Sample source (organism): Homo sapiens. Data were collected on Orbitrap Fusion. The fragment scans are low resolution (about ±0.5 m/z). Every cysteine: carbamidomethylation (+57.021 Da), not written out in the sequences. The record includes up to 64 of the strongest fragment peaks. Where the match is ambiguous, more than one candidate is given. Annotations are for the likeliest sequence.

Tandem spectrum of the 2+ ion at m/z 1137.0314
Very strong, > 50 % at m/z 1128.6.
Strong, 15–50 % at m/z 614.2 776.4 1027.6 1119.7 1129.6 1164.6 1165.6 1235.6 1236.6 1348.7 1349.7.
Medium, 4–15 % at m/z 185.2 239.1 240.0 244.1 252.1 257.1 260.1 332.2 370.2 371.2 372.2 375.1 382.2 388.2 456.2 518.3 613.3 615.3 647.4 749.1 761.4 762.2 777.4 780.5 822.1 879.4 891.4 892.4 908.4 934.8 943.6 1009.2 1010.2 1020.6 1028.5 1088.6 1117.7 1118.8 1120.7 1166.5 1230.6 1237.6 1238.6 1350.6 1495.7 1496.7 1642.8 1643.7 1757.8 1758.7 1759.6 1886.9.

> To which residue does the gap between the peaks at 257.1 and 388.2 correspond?
For a gap of 131.1, the match is methionine (M), with residue mass 131.0.

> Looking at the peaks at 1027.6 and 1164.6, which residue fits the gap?
The spacing of 137.0 matches histidine (H), whose residue mass is 137.1.

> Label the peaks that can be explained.
185.2 [y1 +R[Label:13C(6)15N(4)]]; 332.2 [y2 +F]; 518.3 [y3 +W]; 647.4 [y4 +E]; 776.4 [y5 +E]; 891.4 [y6 +D]; 1027.6 [y7 +K[Label:13C(6)15N(2)]]; 1164.6 [y8 +H]; 1235.6 [y9 +A]; 1348.7 [y10 +L]; 1495.7 [y11 +F]; 1642.8 [y12 +F]; 822.1 [y12^2]; 1757.8 [y13 +D]; 879.4 [y13^2]; 943.6 [y14^2 +Q]; 1009.2 [y15^2 +M]; 257.1 [b2 +QQ]; 388.2 [b3 +M]; 239.1 [b2-H2O]; 240.0 [b2-NH3]; 370.2 [b3-H2O]; 371.2 [b3-NH3]; 613.3 [b5-H2O]; 614.2 [b5-NH3]; 761.4 [b6-NH3]; 908.4 [b7-NH3]; 615.3 [b5-NH3 isotope]; 762.2 [b6-NH3 isotope]; 777.4 [y5 isotope]; 892.4 [y6 isotope]; 1028.5 [y7 isotope]; 1165.6 [y8 isotope]; 1236.6 [y9 isotope]; 1349.7 [y10 isotope]

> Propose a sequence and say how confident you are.
QQMQDFFLAHK[Label:13C(6)15N(2)]DEEWFR[Label:13C(6)15N(4)], probability 0.99